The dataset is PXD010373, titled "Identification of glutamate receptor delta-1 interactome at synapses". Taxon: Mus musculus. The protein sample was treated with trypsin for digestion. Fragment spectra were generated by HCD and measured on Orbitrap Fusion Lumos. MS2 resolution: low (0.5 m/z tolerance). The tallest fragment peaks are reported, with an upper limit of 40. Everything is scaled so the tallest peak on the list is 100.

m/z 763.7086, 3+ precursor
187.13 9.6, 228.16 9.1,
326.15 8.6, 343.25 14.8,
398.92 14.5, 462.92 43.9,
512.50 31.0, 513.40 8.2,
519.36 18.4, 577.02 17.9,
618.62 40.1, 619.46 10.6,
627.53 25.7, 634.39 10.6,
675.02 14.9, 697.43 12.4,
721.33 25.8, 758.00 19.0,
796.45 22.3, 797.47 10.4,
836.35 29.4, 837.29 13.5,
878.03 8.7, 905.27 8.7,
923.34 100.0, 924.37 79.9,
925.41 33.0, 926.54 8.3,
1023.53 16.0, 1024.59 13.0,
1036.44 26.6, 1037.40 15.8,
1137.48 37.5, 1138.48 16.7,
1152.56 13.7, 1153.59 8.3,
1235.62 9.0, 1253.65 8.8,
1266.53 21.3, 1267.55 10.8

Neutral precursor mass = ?
2288.104 Da = 3 × (m/z − 1.00728).

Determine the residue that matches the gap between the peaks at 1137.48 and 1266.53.
For a gap of 129.05, the match is glutamate (E), with residue mass 129.04.

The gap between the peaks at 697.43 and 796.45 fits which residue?
Delta = 99.02; match: valine (V) (residue mass 99.07).

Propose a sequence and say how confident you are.
1) WRPSIGVQVETISDSDTENR (prob. 0.99)

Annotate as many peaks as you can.
y8: 923.34
b8^2+: 462.92
b11-H2O^2+: 618.62
y10: 1137.48
b9^2+: 512.50
y7: 836.35
y9: 1036.44
y6: 721.33
b11^2+: 627.53
b7: 796.45
y11: 1266.53
parent-H2O^3+: 758.00
y4: 519.36
b10^2+: 577.02
y10 M+1: 1138.48
b9: 1023.53
y9 M+1: 1037.40
b12-H2O^2+ or y12-NH3^2+: 675.02
b2: 343.25
b7^2+: 398.92
b10: 1152.56
y7 M+1: 837.29
b9 M+1: 1024.59
b6: 697.43
y11 M+1: 1267.55
b7 M+1: 797.47
b11-H2O: 1235.62
b11: 1253.65
y8-H2O: 905.27
b2-NH3: 326.15
b10 M+1: 1153.59